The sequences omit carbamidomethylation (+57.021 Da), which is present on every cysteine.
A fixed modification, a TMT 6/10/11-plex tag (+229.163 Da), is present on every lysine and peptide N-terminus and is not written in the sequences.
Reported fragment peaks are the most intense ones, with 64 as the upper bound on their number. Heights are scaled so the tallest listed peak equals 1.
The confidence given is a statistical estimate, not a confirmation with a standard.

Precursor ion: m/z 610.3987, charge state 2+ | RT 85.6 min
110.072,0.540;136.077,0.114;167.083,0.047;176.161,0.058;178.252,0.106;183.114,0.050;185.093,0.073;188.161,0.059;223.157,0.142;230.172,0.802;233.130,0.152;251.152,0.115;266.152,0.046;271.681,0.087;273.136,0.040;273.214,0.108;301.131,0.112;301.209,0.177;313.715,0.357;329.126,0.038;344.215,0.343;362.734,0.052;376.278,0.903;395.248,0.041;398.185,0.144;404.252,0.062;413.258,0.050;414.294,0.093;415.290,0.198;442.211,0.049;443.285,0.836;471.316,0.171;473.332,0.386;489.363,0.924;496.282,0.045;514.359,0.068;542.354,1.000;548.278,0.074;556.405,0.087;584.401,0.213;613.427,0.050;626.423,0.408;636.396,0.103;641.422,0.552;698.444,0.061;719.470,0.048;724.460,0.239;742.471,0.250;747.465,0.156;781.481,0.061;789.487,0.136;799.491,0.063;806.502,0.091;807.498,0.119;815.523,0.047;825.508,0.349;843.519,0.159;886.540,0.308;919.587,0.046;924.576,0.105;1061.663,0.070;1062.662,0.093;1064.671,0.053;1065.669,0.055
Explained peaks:
376.28,y(1) +K
473.33,y(2) +P
636.40,y(3) +Y
806.50,y(5) +GL
919.59,y(6) +L
301.21,b(1) +A
414.29,b(2) +L
471.32,b(3) +G
584.40,b(4) +L
747.47,b(5) +Y
273.21,a(1)
556.41,a(4)
719.47,a(5)
136.08,Imm-Y
230.17,intact tag
What it could be:
1. ALGLYPK [firm]
Modified residues: only the fixed ones | Theoretical neutral mass: 1218.7742 Da | Error: +7.1 ppm | Explained intensity: 28% | From protein: Dihydroorotase, multifunctional complex type (Dhaf_1798, B8FQF4) | Protein positions: 363-369 | Species: Desulfitobacterium hafniense | Precursor neutral mass: 1218.783 Da | Residues the ladder does not order: none

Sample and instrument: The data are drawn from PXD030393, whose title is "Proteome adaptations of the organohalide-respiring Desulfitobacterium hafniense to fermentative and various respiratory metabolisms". Sample species: Desulfitobacterium hafniense DCB-2. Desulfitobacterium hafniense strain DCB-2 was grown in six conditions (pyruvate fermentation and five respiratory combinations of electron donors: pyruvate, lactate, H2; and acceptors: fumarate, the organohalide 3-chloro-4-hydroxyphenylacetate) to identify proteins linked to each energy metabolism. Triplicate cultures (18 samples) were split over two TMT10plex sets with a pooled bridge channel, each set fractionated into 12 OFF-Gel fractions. The sample: strain: DCB-2; material: cells; extract: OFF-Gel peptide fraction; fraction: 12. Digestion: trypsin. Mass spectrometer Orbitrap Fusion Lumos, fragmentation HCD.